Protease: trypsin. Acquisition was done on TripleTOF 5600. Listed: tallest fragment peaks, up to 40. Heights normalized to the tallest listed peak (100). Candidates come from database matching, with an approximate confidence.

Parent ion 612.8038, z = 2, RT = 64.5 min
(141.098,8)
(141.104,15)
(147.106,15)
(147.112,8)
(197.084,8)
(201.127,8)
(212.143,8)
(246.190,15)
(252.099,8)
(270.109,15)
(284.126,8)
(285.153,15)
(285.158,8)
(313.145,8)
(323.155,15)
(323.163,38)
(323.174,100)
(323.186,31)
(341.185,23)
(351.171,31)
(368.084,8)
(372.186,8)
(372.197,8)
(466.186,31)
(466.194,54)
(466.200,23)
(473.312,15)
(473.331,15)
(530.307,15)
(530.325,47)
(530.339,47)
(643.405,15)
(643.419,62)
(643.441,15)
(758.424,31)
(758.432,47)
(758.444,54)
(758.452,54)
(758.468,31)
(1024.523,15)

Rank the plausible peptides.
EAS(ph)VDLGGGLVK, firm

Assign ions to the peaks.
{"147.11": "y1", "473.31": "y5", "530.33": "y6", "643.42": "y7", "758.44": "y8", "1024.52": "y10", "368.08": "b3", "270.11": "b3-H3PO4", "285.16": "int(LGGG)"}

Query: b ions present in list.
b3.

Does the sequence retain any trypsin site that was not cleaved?
Missed sites: 0.